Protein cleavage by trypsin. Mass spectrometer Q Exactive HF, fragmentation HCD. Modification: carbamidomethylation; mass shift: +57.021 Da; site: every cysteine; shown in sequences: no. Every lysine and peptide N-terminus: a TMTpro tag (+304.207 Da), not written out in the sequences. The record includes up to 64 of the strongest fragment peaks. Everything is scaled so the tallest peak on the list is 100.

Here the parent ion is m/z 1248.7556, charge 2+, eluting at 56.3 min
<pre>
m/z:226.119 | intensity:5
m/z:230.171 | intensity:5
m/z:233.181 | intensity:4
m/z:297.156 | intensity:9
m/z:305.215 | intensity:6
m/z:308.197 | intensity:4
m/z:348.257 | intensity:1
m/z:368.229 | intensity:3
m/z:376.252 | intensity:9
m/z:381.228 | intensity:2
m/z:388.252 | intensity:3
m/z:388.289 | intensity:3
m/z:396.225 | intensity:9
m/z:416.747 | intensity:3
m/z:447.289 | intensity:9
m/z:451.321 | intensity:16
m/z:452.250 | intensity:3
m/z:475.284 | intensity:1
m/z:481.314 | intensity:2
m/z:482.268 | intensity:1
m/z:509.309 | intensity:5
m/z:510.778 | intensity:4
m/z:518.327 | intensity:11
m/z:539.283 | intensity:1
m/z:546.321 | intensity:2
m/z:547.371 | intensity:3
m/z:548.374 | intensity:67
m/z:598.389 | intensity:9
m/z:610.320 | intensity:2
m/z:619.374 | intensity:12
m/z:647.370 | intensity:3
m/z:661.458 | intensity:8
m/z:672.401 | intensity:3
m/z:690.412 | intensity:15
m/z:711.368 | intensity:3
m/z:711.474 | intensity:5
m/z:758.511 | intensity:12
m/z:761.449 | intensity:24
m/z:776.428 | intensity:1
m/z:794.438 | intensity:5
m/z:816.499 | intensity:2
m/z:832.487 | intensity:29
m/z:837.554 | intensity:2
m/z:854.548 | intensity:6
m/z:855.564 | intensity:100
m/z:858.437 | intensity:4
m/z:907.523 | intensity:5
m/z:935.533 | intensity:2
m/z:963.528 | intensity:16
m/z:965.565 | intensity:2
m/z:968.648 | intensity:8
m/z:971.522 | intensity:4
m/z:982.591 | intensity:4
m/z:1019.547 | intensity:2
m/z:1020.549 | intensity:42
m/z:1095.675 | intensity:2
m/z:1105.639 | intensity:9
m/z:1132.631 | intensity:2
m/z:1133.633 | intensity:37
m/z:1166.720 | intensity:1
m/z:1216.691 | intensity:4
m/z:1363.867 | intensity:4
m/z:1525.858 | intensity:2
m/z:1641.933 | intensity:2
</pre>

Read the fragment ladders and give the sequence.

From precursor m/z 1248.7556 and charge 2+, the neutral mass comes to 2495.497 Da.

Start at 19.018 (water plus a proton) and follow the y series from the C-terminus:
y1 451.321: +432.303 = K(+304.21)
y2 548.374: +97.053 = P
y3 661.458: +113.084 = L/I
y4 758.511: +97.053 = P
y5 855.564: +97.053 = P
y6 968.648: +113.084 = L/I
y(n) 1363.867: +395.219 = unidentified residues
Step from the final y ion to the whole peptide (MH+): 1132.64 = unidentified residues

b-ion ladder, read starting at the N-terminus, from a single proton (1.007):
b1 376.252: +375.245 = A with the terminal +304.21
b2 447.289: +71.037 = A
b3 518.327: +71.038 = A
b4 619.374: +101.047 = T
b5 690.412: +71.038 = A
b6 761.449: +71.037 = A
b7 832.487: +71.038 = A
b8 963.528: +131.041 = M
b9 1020.549: +57.021 = G
b10 1133.633: +113.084 = L/I
b(n) 1641.933: +508.300 = unidentified residues

Reading, N- to C-terminus: AAATAAAMGL[gap 395.219]LPPLPK (unresolved stretches are given as masses). Read L as L or I.

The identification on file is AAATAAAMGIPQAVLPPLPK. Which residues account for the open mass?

PQAV weighs 395.217, for the gap of 395.219.
Calculated mass 2495.479 Da; observed 2495.497 Da.

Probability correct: 0.99
Ion assignments:
226.119,internal-PQ
297.156,internal-PQA
305.215,cleaved tag
308.197,internal-LPP
348.257,a1
376.252,b1
396.225,internal-GIPQ
447.289,b2
451.321,y1
509.309,internal-PQAVL
518.327,b3
548.374,y2
619.374,b4
661.458,y3
672.401,b5-H2O
690.412,b5
758.511,y4
761.449,b6
832.487,b7
855.564,y5
935.533,a8
963.528,b8
968.648,y6
1020.549,b9
1105.639,a10
1133.633,b10
1363.867,y10
1641.933,b15